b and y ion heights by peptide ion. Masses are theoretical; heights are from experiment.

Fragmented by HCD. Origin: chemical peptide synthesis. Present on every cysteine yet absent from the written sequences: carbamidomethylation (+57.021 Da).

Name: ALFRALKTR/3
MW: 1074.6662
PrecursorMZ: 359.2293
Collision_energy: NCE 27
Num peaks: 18
175.119 3 y1
185.128 3 b2
202.634 1 y3^2
244.653 1 b4^2
259.176 1 y4^2
276.167 3 y2
280.171 1 b5^2
294.695 1 y5^2
372.746 3 y6^2
400.761 1 b7^2
404.262 5 y3
446.280 100 y7^2
488.298 1 b4
502.822 40 y8^2
517.346 1 y4
559.335 2 b5
588.383 2 y5
672.419 1 b6

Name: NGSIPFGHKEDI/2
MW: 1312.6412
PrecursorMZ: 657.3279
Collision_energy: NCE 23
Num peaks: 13
132.102 5 y1
172.072 7 b2
259.104 24 b3
372.188 14 b4
471.738 21 y8^2
504.266 9 y4
528.280 7 y9^2
534.267 6 b10^2
591.781 12 b11^2
600.306 7 y11^2
698.347 6 y6
845.415 4 y7
942.468 100 y8

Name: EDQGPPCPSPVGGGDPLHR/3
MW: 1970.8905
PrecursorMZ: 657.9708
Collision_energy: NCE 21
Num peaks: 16
245.077 5 b2
373.135 12 b3
404.707 8 y8^2
430.157 14 b4
502.767 30 y10^2
522.315 7 y4
594.810 55 y12^2
674.825 8 y13^2
723.351 40 y14^2
751.385 10 y7
771.878 100 y15^2
784.293 10 b7
800.388 69 y16^2
808.406 21 y8
968.378 9 b9
1004.527 9 y10

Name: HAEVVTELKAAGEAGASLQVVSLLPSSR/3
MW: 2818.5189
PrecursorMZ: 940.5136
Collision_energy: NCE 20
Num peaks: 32
175.119 8 y1
209.103 10 b2
338.146 5 b3
437.214 8 b4
446.236 100 y4
536.283 11 b5
559.320 41 y5
575.317 6 b11^2
668.349 10 b13^2
672.404 13 y6
703.867 9 b14^2
732.378 6 b15^2
759.436 32 y7
766.373 7 b7
767.897 11 b16^2
807.446 5 y16^2
811.413 26 b17^2
858.504 29 y8
867.955 20 b18^2
879.457 20 b8
931.984 60 b19^2
957.573 17 y9
981.518 41 b20^2
1031.052 31 b21^2
1074.568 20 b22^2
1085.631 21 y10
1131.110 28 b23^2
1187.652 56 b24^2
1192.163 11 y24^2
1285.747 8 y12
1306.219 6 y26^2
1413.806 8 y14

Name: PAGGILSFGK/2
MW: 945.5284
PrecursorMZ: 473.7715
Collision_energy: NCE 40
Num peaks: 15
147.113 51 y1
169.097 62 b2
204.134 100 y2
226.119 23 b3
283.140 42 b4
351.203 85 y3
396.224 26 b5
438.235 100 y4
509.308 6 b6
551.319 53 y5
596.340 3 b7
664.403 4 y6
721.424 6 y7
778.446 29 y8
849.483 37 y9